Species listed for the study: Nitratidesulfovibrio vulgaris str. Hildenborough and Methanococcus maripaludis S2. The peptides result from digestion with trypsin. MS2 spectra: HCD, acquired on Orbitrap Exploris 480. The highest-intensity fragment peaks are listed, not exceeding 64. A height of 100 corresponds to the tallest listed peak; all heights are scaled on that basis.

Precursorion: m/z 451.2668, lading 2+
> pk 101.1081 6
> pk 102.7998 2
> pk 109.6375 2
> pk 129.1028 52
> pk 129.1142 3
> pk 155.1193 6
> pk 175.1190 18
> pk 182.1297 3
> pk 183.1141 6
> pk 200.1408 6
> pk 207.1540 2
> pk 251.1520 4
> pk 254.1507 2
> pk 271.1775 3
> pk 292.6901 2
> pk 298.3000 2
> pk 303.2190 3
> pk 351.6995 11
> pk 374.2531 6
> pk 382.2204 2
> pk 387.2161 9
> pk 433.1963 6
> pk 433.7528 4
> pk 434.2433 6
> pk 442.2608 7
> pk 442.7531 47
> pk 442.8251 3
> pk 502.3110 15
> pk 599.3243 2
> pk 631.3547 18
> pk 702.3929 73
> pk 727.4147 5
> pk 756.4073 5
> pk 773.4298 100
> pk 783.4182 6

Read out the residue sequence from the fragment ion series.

The 2+ precursor at m/z 451.2668 corresponds to a neutral mass of 900.519 Da.

y series, C-terminal end first, starting from the mass of water plus a proton (19.018):
y1 175.1190: +156.1012 = R
y2 303.2190: +128.1000 = K
y3 374.2531: +71.0341 = A
y4 502.3110: +128.0579 = Q
y5 631.3547: +129.0437 = E
y6 702.3929: +71.0382 = A
y7 773.4298: +71.0369 = A
Step from the final y ion to the whole peptide (MH+): 128.10 = K

b series from the N-terminal end, starting value H+ (1.007):
b2 200.1408: +199.1335 = possibly A + K
b3 271.1775: +71.0367 = A
b 599.3243: +328.1468 = residues not identified by this step
b 727.4147: +128.0904 = K
Beyond the last b ion, up to the whole peptide (MH+, less water): 156.10 = R

The matched peptide is KAAEQAKR, calculated mass 900.514 Da.

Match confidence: 99%
Explained peaks: 773.43 -> y7 | 702.39 -> y6 | 442.75 -> prec-NH3²⁺ | 175.12 -> y1 | 631.35 -> y5 | 502.31 -> y4 | 351.70 -> y6²⁺ | 387.22 -> y7²⁺ | 442.26 -> prec-H2O²⁺ | 200.14 -> b2 | 374.25 -> y3 | 101.11 -> a1 | 183.11 -> b2-NH3 | 727.41 -> b7 | 756.41 -> y7-NH3 | 303.22 -> y2 | 129.11 -> Imm-R | 271.18 -> b3 | 182.13 -> b2-H2O | 254.15 -> b3-NH3 | 599.32 -> b6